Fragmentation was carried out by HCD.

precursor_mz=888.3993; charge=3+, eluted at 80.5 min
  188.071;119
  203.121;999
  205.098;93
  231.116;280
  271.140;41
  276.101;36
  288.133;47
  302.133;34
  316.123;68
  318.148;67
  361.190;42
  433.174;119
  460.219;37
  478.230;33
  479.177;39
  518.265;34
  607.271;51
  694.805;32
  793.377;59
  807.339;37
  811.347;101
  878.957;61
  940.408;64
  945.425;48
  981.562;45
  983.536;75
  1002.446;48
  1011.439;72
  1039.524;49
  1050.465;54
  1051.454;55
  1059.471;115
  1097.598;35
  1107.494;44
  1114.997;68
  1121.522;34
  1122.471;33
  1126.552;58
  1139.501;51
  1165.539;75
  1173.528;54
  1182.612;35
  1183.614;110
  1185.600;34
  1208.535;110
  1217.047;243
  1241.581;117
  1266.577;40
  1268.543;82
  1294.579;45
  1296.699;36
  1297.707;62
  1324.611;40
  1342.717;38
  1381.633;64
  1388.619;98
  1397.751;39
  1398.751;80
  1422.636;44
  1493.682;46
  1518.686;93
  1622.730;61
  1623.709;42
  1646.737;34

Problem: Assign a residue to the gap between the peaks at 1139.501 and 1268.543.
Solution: Spacing 129.042 -> glutamate (E), residue mass 129.043.

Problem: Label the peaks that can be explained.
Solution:
205.098 → y1 +W
940.408 → y7
1011.439 → y8 +A
1139.501 → y9 +Q
1268.543 → y10 +E
1381.633 → y11 +L
1518.686 → y12 +H
1646.737 → y13 +Q
945.425 → y15(2+) +GW
1002.446 → y16(2+) +N
1059.471 → y17(2+) +N
1173.528 → y19(2+) +DI
1217.047 → y20(2+) +S
1266.577 → y21(2+) +V
231.116 → b2 +MV
318.148 → b3 +S
433.174 → b4 +D
1165.539 → b20(2+)
1122.471 → y9-NH3
1050.465 → y17-H2O(2+)
1107.494 → y18-NH3(2+)
1208.535 → y20-NH3(2+)
203.121 → a2
302.133 → internal-VSD
478.230 → internal-EKGY
479.177 → internal-GYEE

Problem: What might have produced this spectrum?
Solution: MVSDINNGWQHLEQAEKGYEEW
P(correct): 0.99
Other possibilities: none close

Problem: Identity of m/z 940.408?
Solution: Identity of m/z 940.408: y7 - the last 7 residues (EKGYEEW), charge 1+.

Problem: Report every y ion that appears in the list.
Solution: y1, y7, y8, y9, y10, y11, y12, y13, y15, y16, y17, y19, y20 and y21.

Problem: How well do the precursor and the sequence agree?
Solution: By calculation the m/z is 888.3992, which means an error of +0.1 ppm.